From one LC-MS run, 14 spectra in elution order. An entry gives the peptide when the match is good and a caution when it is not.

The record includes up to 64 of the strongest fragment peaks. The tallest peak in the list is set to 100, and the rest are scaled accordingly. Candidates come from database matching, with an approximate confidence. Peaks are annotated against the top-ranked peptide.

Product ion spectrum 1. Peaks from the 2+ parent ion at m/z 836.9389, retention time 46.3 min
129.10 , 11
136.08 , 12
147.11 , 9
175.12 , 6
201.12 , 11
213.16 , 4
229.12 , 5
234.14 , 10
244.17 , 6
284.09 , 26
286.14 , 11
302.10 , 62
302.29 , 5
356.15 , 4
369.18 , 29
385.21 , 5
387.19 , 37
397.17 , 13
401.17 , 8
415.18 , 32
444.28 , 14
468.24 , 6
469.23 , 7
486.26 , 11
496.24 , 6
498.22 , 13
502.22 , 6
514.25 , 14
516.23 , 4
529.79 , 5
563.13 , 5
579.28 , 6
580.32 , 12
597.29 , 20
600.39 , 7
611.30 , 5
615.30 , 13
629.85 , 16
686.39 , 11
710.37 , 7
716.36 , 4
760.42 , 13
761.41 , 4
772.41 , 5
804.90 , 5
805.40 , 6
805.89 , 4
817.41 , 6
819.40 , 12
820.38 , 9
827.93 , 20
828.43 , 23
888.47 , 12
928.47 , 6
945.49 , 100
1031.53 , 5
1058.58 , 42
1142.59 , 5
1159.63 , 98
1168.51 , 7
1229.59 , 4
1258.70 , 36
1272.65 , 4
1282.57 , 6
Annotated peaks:
129.10  y1-H2O
147.11  y1
201.12  internal-VT
213.16  internal-IV
229.12  internal-DI
234.14  y2
284.09  b3-H2O
286.14  internal-GDI
302.10  b3
385.21  internal-GDIV
387.19  a4
397.17  b4-H2O
415.18  b4
444.28  y4
486.26  a5
496.24  b5-H2O
502.22  internal-GQC[+57.0215]R
514.25  b5
529.79  y9²⁺
580.32  y10²⁺
597.29  b6-H2O
600.39  y5
615.30  b6
629.85  y11²⁺
686.39  y12²⁺
710.37  b7-H2O
760.42  y6
772.41  y14²⁺
827.93  prec-H2O²⁺
828.43  prec-NH3²⁺
888.47  y7
928.47  y8-NH3
945.49  y8
1058.58  y9
1159.63  y10
1229.59  b11
1258.70  y11
Rank 1: EGDIVTIGQC[+57.0215]RPLSK [99%]
Calculated monoisotopic mass: 1671.8614 Da; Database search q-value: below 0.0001; Observed mass: 1671.863 Da

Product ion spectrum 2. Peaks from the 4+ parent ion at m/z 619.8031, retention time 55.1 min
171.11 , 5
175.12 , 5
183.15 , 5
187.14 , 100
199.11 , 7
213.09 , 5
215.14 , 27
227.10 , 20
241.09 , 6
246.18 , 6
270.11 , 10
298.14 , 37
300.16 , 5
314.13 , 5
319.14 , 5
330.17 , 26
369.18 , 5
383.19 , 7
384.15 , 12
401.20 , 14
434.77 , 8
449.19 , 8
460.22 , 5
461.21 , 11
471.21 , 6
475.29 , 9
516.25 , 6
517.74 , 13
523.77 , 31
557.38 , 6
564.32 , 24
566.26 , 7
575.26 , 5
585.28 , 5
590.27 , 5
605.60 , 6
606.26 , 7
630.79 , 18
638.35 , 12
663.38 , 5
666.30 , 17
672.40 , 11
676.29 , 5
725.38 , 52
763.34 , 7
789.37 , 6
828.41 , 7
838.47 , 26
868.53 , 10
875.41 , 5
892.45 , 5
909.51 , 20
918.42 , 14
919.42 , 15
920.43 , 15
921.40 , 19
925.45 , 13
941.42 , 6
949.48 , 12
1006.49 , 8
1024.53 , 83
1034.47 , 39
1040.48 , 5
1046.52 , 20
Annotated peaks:
246.18  y2
270.11  internal-PGD
298.14  b3-H2O
300.16  internal-EAV
319.14  internal-GFN
384.15  internal-PGDN
517.74  b9²⁺
523.77  y10²⁺
564.32  y5
566.26  b10²⁺
630.79  b11²⁺
663.38  y6
666.30  b12²⁺
892.45  y8
949.48  y9
1006.49  y19-H2O²⁺
1034.47  b9
1046.52  y10
Rank 1: SVEMHHEALPEAVPGDNVGFNVK [99%]
Calculated monoisotopic mass: 2475.1853 Da; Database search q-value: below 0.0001; Observed mass: 2475.183 Da

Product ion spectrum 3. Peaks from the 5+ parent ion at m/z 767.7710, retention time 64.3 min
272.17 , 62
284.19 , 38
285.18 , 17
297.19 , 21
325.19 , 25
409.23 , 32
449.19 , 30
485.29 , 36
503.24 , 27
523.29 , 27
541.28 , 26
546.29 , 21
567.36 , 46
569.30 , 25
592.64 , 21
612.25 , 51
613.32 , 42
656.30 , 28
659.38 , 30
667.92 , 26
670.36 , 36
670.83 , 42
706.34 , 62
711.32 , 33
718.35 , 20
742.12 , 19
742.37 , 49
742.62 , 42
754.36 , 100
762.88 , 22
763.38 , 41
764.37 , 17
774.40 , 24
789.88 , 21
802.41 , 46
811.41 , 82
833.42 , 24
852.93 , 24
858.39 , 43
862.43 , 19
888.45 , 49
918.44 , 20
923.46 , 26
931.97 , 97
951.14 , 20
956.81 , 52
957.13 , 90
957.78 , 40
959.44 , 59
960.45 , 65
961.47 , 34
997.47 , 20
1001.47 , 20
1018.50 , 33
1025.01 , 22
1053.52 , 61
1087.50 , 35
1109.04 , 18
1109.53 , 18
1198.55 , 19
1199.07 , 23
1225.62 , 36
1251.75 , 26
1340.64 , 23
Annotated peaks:
503.24  y13³⁺
656.30  y11²⁺
754.36  y13²⁺
764.37  prec-NH3⁵⁺
789.88  y14²⁺
923.46  y8
959.44  y26³⁺
Rank 1: GASAFNAQVIVMNHPGQISNGYAPVLDC[+57.0215]HTAHVAC[+57.0215]K [60%] / something unlisted [40%]
Observed mass: 3833.819 Da

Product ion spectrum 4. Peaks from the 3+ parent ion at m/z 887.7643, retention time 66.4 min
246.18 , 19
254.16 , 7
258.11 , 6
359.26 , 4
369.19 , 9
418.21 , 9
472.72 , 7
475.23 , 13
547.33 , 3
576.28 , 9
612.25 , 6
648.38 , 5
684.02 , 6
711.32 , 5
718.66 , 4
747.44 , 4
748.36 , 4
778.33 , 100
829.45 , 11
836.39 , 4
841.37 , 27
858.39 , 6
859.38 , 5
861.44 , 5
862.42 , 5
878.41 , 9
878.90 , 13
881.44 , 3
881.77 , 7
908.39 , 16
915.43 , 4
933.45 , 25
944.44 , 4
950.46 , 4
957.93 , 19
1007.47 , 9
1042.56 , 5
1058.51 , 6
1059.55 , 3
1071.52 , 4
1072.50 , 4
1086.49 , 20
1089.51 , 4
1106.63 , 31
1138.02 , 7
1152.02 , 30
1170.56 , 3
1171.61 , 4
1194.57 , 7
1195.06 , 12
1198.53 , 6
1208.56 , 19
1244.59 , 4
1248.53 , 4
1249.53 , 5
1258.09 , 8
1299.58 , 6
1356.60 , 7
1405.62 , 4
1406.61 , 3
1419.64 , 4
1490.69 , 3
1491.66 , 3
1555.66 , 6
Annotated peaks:
246.18  y2
254.16  internal-RP
359.26  y3
547.33  y5
648.38  y6
747.44  y7
778.33  b13²⁺
881.77  prec-H2O³⁺
908.39  b15²⁺
957.93  b16²⁺
1086.49  b19²⁺
1106.63  y10
1152.02  b20²⁺
1208.56  b21²⁺
1258.09  b22²⁺
1555.66  b13
Rank 1: GYFEDRRPSSNMDPYVVTGMIVK [90%]
Calculated monoisotopic mass: 2660.2727 Da; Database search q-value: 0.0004; Observed mass: 2660.271 Da

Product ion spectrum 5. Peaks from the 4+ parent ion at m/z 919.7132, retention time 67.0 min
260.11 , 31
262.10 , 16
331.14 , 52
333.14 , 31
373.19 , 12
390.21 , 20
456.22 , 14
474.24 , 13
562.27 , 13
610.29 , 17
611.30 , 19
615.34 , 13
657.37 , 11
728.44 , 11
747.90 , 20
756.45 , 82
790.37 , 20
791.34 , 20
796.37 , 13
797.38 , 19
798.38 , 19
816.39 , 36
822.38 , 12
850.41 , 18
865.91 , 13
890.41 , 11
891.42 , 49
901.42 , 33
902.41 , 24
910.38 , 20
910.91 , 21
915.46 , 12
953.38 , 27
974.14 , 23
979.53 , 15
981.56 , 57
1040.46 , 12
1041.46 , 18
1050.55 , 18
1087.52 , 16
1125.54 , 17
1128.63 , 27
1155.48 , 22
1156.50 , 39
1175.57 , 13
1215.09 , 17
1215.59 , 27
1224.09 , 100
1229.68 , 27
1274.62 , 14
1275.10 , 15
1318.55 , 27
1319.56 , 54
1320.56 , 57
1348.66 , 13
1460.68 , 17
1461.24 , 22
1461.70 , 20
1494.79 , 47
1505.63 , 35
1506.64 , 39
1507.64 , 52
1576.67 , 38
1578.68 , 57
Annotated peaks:
331.14  internal-IC[+57.0215]G
373.19  internal-PGAF
474.24  internal-PGAFT
615.34  b12²⁺
657.37  b6
747.90  y13²⁺
756.45  b7
816.39  y21³⁺
915.46  prec-NH3⁴⁺
974.14  y26³⁺
979.53  y8
981.56  b10
1050.55  y9
1128.63  b11
1175.57  y20²⁺
1215.09  y21-H2O²⁺
1215.59  y21-NH3²⁺
1224.09  y21²⁺
1229.68  b12
1274.62  y22²⁺
1460.68  y26²⁺
1494.79  y13
Rank 1: KVVIC[+57.0215]GVPGAFTPTC[+57.0215]DDNHLPSFIANADKFKEK [90%]
Calculated monoisotopic mass: 3674.8225 Da; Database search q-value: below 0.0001; Observed mass: 3674.824 Da

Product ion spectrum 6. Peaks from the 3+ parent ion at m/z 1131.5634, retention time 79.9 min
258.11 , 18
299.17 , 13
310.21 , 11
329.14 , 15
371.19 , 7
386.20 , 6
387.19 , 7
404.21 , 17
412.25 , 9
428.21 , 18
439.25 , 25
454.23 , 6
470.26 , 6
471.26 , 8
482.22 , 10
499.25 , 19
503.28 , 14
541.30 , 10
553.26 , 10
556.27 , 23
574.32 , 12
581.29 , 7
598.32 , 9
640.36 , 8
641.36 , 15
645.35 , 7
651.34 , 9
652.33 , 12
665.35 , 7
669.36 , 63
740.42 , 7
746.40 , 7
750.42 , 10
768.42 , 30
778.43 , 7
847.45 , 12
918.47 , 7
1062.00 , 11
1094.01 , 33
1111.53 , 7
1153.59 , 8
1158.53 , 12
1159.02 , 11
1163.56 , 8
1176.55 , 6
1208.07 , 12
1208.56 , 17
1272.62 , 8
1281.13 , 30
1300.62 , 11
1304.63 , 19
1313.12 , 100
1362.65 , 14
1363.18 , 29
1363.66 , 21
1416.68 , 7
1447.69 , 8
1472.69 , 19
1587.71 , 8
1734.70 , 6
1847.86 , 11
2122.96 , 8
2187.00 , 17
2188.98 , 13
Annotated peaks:
258.11  internal-QE
299.17  b3
310.21  internal-LVP
329.14  internal-QEA
371.19  internal-EAGL
386.20  y3-H2O
387.19  y3-NH3
404.21  y3
428.21  b4
439.25  internal-PIVE
471.26  a5
482.22  b5-NH3
499.25  b5
503.28  y4
556.27  b6
574.32  y5
641.36  a7
645.35  y6
651.34  b7-H2O
652.33  b7-NH3
665.35  internal-PIVEPE
669.36  b7
746.40  y7
750.42  b8-H2O
768.42  b8
847.45  y8
918.47  y9
1062.00  y20-CH4SO²⁺
1094.01  y20²⁺
1158.53  y21²⁺
1163.56  y11
1208.07  y22²⁺
1281.13  y24-CH4SO²⁺
1300.62  y12
1304.63  y24-NH3²⁺
1313.12  y24²⁺
1362.65  y25²⁺
1447.69  y27²⁺
1472.69  y14
1587.71  y15
1847.86  y17
2187.00  y20
Rank 1: AVQEAGLVPIVEPEILM[+15.9949]DGDHNMATTAAVQEK [99%]
Calculated monoisotopic mass: 3391.6640 Da; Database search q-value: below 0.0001; Observed mass: 3391.668 Da

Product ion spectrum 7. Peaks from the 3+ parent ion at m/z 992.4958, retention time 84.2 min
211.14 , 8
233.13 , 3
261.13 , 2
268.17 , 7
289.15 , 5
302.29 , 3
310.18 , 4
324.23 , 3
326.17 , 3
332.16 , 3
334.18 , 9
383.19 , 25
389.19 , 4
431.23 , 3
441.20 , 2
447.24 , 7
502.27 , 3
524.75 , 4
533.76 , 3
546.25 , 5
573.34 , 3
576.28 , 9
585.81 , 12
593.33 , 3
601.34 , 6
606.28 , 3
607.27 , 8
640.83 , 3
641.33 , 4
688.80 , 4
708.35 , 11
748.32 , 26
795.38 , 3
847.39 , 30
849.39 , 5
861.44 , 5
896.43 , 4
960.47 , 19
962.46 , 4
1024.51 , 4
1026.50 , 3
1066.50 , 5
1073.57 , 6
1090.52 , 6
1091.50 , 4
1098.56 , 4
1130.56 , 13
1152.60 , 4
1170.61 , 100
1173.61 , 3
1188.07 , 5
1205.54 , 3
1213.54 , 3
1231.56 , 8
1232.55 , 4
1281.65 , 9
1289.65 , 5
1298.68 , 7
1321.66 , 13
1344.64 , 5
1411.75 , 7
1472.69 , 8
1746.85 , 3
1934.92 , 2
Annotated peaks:
211.14  internal-PL
261.13  internal-YP
268.17  internal-PAV
310.18  y2
324.23  internal-PLI
326.17  internal-DPL
332.16  internal-YPA
334.18  b3
383.19  internal-PAVD
389.19  internal-M[+15.9949]LQ
431.23  b4
441.20  internal-DPLD
447.24  y3
502.27  b5
573.34  a6
576.28  y4
585.81  y10²⁺
593.33  internal-PAVDPL
601.34  b6
640.83  y11-H2O²⁺
641.33  y11-NH3²⁺
748.32  y6
847.39  y7
960.47  y8
1073.57  y9
1098.56  y20-CH4SO²⁺
1130.56  y20²⁺
1152.60  y10-H2O
1170.61  y10
1188.07  y21²⁺
1281.65  y11-NH3
1289.65  y24-CH4SO²⁺
1298.68  y11
1321.66  y24²⁺
1411.75  y12
1746.85  y15
1934.92  y17
Rank 1: GIYPAVDPLDSTSTM[+15.9949]LQPLIVGDEHYK [99%]
Calculated monoisotopic mass: 2974.4634 Da; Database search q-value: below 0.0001; Observed mass: 2974.466 Da

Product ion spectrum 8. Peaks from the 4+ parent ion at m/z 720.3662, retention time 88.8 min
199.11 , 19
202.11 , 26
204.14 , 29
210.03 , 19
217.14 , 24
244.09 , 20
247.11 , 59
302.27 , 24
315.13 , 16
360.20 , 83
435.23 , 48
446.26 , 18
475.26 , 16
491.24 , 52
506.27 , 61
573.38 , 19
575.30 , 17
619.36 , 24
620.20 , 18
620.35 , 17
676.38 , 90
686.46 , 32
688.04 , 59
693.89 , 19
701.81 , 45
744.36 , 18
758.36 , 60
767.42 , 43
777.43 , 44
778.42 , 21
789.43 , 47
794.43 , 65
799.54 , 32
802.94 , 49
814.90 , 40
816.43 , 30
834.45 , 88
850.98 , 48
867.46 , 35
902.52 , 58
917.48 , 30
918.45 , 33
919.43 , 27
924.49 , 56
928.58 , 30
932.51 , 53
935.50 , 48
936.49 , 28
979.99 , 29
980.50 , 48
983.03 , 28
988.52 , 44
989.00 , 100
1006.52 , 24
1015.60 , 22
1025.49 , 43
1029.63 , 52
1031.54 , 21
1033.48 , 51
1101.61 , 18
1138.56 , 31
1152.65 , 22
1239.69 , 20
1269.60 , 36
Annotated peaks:
247.11  b2
360.20  b3
435.23  y3
491.24  b4
506.27  y4
619.36  y5
676.38  y6
701.81  b12²⁺
758.36  b13²⁺
777.43  y7
814.90  b14²⁺
816.43  y8-H2O
834.45  y8
917.48  y9-H2O
935.50  y9
988.52  y10-H2O
1006.52  y10
1101.61  y11-H2O
Rank 1: VM[+15.9949]LMPEDKPETDLIMIATGTGIAPYR [98%]
Calculated monoisotopic mass: 2877.4326 Da; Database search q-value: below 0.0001; Observed mass: 2877.436 Da
Further peaks fit a co-eluting peptide: VPTYLGSAEDVTELINALKK (3+, m/z 721.06): y6 686.46, y7 799.54, y8 928.58, y9 1029.63, b10 1033.48

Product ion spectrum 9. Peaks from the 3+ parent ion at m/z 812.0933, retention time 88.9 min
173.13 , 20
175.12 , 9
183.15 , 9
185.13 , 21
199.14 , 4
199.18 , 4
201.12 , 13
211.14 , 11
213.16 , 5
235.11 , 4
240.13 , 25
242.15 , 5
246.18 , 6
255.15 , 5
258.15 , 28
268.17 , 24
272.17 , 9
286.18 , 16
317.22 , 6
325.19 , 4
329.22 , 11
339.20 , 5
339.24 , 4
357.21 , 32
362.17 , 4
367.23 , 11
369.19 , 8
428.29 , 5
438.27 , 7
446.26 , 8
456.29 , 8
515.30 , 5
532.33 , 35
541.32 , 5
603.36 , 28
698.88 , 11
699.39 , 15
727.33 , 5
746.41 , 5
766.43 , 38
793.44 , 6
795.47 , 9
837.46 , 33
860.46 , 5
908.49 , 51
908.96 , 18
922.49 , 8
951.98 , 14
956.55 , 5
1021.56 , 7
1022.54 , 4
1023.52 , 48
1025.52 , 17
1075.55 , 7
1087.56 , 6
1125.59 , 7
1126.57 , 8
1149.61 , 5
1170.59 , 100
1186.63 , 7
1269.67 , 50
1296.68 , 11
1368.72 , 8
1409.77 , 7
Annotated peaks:
185.13  b2
246.18  y2
268.17  b3-H2O
286.18  b3
317.22  y3
367.23  b4-H2O
446.26  y4
793.44  y7
922.49  y8
951.98  y17²⁺
1021.56  y9
1025.52  b10
1125.59  y20²⁺
1149.61  y10
1296.68  y11
1409.77  y12
Rank 1: AITVFSPDGHLFQVEYAIEAVK [99%]
Calculated monoisotopic mass: 2433.2580 Da; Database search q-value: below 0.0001; Observed mass: 2433.258 Da

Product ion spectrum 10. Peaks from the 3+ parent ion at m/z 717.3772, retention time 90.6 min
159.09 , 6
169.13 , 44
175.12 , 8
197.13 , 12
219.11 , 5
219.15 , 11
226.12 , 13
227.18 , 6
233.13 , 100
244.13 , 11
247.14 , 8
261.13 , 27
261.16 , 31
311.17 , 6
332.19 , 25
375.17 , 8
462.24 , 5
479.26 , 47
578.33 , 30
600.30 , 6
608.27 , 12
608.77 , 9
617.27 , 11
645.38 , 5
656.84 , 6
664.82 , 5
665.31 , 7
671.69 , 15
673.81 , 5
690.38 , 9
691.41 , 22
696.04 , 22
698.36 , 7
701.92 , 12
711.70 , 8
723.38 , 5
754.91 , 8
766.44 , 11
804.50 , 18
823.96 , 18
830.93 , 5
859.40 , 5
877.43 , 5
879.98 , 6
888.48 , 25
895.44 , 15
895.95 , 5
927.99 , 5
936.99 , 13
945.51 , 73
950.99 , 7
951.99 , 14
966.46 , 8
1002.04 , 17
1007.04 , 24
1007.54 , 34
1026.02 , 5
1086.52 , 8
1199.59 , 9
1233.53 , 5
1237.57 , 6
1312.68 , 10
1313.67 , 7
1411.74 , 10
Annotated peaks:
197.13  b2-CH4SO
219.11  internal-FA
219.15  internal-VF-CO
227.18  internal-IL
233.13  a2
244.13  y2-NH3
247.14  internal-VF
261.13  b2
261.16  y2
311.17  b3-CH4SO
332.19  y3
375.17  b3
462.24  y4-NH3
479.26  y4
578.33  y5
608.27  b10-H2O²⁺
608.77  b10-NH3²⁺
617.27  b10²⁺
645.38  y11²⁺
664.82  b11-H2O²⁺
665.31  b11-NH3²⁺
673.81  b11²⁺
691.41  y6
696.04  prec-CH4SO³⁺
701.92  y12²⁺
711.70  prec-NH3³⁺
766.44  y13²⁺
804.50  y7
823.96  y14²⁺
879.98  y15-NH3²⁺
888.48  y15²⁺
936.99  b16-NH3²⁺
1002.04  y17²⁺
1233.53  b10
Rank 1: M[+15.9949]LNEDELRESILLVFANK [99%]
Calculated monoisotopic mass: 2149.1089 Da; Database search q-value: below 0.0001; Observed mass: 2149.110 Da

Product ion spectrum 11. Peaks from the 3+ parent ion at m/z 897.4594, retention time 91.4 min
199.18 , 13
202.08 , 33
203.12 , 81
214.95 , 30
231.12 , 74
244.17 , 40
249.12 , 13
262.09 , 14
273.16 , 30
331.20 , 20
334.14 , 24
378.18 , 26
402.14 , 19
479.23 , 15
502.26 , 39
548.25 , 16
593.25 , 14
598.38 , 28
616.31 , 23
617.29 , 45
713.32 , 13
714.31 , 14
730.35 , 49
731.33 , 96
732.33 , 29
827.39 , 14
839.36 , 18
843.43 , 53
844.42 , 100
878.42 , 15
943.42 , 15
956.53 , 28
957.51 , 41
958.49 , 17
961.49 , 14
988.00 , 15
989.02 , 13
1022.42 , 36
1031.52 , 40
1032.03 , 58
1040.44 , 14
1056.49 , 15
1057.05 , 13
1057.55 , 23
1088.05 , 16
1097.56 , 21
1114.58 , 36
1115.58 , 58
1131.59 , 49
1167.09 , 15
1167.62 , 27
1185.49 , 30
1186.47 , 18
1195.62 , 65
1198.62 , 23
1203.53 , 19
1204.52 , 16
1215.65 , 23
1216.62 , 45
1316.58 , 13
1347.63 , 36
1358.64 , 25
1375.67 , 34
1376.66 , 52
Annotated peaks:
202.08  b3
598.38  y5
988.00  y17²⁺
1031.52  y18²⁺
1032.03  y18²⁺ iso1
1088.05  y19²⁺
1131.59  y20²⁺
1167.09  y21²⁺
1195.62  y22²⁺
1216.62  y10-NH3
Rank 1: SGGVGASISAIVSEELYDELDAPVRR [90%]
Calculated monoisotopic mass: 2689.3559 Da; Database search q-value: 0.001; Observed mass: 2689.356 Da

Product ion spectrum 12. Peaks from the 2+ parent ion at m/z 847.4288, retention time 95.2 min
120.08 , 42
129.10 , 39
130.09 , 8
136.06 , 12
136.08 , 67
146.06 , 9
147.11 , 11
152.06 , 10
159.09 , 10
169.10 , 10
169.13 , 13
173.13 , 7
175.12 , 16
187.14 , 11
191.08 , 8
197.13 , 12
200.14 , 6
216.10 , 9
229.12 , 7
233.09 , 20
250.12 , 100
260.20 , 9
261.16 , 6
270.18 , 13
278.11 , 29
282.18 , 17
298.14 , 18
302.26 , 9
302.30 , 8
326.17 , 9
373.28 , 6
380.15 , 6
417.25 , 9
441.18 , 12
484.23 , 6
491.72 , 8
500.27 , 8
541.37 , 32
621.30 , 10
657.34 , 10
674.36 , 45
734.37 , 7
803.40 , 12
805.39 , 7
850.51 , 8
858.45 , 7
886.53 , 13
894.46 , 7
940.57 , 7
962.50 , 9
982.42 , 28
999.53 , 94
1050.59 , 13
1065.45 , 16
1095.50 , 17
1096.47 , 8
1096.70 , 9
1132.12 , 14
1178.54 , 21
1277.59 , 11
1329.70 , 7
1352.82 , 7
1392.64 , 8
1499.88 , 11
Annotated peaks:
120.08  F immonium
129.10  a2
175.12  y1
270.18  b3
417.25  b4
1065.45  y9
1178.54  y10
Rank 1: VGLFVLDEADEMLSR [90%]
Calculated monoisotopic mass: 1692.8393 Da; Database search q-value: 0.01; Observed mass: 1692.843 Da
Further peaks fit a co-eluting peptide: NYYDTLATVFGAKGVSAQLPALLK (3+, m/z 847.46): y1 147.11, y2 260.20, b2 278.11, y3 373.28, b3 441.18, y5 541.37, y14 1352.82

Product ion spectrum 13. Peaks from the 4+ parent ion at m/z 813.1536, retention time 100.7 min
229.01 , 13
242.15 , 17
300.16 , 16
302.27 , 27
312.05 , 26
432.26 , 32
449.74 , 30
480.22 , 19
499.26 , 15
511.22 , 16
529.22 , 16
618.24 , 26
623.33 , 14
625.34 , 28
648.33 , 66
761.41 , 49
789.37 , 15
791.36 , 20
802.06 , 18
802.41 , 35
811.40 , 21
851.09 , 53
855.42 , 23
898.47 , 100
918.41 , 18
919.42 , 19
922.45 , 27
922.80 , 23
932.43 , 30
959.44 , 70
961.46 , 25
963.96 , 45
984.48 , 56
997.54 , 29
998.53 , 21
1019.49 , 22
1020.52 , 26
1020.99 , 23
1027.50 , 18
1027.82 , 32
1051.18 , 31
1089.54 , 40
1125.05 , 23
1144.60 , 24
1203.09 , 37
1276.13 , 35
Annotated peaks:
300.16  b3
432.26  y4
449.74  y8²⁺
623.33  y11²⁺
648.33  y6
761.41  y7
802.06  y22³⁺
811.40  y14²⁺
851.09  y23³⁺
898.47  y8
963.96  y17²⁺
984.48  b10-H2O
997.54  y9
1020.52  y18²⁺
1144.60  y10
1276.13  y23²⁺
Rank 1: VAEGENVFGVAHIFASFNDTFVHITDLSGR [90%]
Calculated monoisotopic mass: 3248.5891 Da; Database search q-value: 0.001; Observed mass: 3248.585 Da

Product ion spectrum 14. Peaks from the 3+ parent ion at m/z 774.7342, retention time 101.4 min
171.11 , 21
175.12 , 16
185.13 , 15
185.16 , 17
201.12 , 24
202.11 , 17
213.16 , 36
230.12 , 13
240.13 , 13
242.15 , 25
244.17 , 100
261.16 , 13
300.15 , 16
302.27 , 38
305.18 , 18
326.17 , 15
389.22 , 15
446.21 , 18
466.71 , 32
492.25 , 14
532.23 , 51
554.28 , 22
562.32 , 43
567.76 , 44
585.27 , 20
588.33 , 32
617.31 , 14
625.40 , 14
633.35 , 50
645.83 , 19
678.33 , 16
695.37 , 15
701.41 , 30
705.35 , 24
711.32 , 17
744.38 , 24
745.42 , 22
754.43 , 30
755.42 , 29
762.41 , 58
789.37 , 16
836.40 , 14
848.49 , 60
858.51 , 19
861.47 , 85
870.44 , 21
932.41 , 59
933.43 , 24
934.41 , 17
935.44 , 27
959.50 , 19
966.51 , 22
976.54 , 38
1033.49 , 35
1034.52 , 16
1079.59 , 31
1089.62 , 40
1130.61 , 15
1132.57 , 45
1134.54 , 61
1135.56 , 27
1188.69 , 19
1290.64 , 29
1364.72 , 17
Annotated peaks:
171.11  b2
242.15  y5-H2O²⁺
244.17  y2
446.21  b4
588.33  y6
701.41  y7
848.49  y8
932.41  b9
959.50  y9-NH3
976.54  y9
1089.62  y10
1188.69  y11
Rank 1: VAM[+15.9949]QDATAQMAVLQFISSGLPK [85%] / something unlisted [15%]
Calculated monoisotopic mass: 2321.1759 Da; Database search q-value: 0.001; Observed mass: 2321.181 Da

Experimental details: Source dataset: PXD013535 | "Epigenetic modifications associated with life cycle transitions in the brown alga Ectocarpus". Species sampled: Ectocarpus siliculosus. The digest was prepared with trypsin. These are HCD spectra acquired on Q Exactive HF-X.